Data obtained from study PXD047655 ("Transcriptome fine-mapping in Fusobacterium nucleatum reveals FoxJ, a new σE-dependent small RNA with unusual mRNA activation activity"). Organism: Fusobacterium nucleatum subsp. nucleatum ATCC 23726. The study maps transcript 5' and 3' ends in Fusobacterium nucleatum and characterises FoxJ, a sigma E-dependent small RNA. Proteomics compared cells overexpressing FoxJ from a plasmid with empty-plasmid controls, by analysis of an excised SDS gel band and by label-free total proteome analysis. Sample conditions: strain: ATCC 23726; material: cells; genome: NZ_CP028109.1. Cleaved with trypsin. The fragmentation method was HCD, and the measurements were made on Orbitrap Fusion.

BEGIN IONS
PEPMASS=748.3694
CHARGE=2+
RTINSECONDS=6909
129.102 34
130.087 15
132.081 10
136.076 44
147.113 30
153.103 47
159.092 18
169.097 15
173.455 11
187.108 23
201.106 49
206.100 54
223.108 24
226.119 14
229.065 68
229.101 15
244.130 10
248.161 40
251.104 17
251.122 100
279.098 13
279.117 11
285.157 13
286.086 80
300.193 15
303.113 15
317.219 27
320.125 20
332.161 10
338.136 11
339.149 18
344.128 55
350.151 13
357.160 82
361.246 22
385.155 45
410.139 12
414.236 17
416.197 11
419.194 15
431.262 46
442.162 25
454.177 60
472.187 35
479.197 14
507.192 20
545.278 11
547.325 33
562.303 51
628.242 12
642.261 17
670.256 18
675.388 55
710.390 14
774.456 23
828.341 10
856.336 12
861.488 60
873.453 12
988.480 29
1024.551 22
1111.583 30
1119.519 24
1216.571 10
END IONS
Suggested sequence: MN[Ammonia-loss]GVSYSVLMNGLK (moderate)
Neutral mass: 1494.724 Da
Ions assigned:
| m/z | ion |
|---|---|
| 129.102 | y_1-H2O |
| 130.087 | y_1-NH3 |
| 136.076 | imm(Y) |
| 147.113 | y_1 |
| 169.097 | int(VS-H2O) |
| 187.108 | int(VS) |
| 223.108 | int(SY-CO) |
| 226.119 | int(GVS-H2O) |
| 229.065 | b_2 |
| 244.130 | int(GVS) |
| 251.104 | int(SY) |
| 285.157 | int(NGL) |
| 286.086 | b_3 |
| 300.193 | y_3-NH3 |
| 303.113 | int(MNG) |
| 317.219 | y_3 |
| 320.125 | int(SYS-H2O) |
| 338.136 | int(SYS) |
| 357.160 | a_4 |
| 385.155 | b_4 |
| 414.236 | y_4-NH3 |
| 416.197 | int(LMNG) |
| 431.262 | y_4 |
| 454.177 | b_5-H2O |
| 472.187 | b_5 |
| 545.278 | y_5-NH3 |
| 562.303 | y_5 |
| 675.388 | y_6 |
| 774.456 | y_7 |
| 861.488 | y_8 |
| 1024.551 | y_9 |
| 1111.583 | y_10 |